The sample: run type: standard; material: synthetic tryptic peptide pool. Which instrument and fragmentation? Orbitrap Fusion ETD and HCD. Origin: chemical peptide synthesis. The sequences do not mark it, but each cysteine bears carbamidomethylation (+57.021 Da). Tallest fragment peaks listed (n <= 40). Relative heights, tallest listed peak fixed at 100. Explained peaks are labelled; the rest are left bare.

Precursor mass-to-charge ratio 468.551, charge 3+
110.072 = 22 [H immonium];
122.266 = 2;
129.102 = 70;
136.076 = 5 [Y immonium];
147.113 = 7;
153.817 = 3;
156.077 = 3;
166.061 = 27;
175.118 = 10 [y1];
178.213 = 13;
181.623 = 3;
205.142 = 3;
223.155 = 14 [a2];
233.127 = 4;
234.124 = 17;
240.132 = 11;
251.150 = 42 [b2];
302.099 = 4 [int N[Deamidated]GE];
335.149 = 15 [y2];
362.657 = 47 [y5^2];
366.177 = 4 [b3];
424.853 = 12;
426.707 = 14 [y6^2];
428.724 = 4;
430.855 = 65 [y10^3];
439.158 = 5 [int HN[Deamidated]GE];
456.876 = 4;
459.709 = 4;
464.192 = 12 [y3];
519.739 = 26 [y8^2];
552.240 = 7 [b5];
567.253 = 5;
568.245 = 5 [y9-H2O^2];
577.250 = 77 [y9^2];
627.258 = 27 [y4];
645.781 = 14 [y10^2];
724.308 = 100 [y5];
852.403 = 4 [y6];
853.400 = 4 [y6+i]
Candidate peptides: {"LHN[Deamidated]GEKPYECR": "99%"}
PTMs: deamidation on N3
Calculated monoisotopic mass: 1402.6299 Da
Share of listed intensity explained: 73%
Precursor neutral mass: 1402.631 Da
Order not shown by the fragments: G4-E5